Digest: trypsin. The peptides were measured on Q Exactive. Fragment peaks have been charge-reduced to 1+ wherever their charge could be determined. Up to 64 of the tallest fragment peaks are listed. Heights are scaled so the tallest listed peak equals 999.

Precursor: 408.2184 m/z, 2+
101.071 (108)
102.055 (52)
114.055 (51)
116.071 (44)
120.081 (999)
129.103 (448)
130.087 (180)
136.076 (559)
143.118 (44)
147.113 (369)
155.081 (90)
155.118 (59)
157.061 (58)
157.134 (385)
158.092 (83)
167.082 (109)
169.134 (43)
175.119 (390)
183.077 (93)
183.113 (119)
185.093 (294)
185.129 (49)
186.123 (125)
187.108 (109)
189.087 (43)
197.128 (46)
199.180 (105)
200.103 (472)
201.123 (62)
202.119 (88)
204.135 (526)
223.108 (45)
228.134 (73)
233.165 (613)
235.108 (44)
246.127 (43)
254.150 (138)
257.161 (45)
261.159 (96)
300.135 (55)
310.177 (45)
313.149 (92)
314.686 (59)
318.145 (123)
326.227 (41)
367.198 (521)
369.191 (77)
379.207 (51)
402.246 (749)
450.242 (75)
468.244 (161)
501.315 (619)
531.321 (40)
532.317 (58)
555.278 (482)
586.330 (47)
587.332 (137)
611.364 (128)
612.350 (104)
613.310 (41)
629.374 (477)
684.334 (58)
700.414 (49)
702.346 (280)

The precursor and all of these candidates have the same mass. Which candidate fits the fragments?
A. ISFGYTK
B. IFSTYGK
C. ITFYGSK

B = IFSTYGK.

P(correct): 99%
Interpreted peaks: 120.081 [imm F]; 129.103 [y1-H2O]; 130.087 [y1-NH3]; 136.076 [imm Y]; 147.113 [y1]; 186.123 [y2-H2O]; 187.108 [y2-NH3]; 189.087 [ST internal]; 204.135 [y2]; 233.165 [a2]; 235.108 [FS internal]; 261.159 [b2]; 367.198 [y3]; 468.244 [y4]; 555.278 [y5]; 684.334 [y6-H2O]; 702.346 [y6]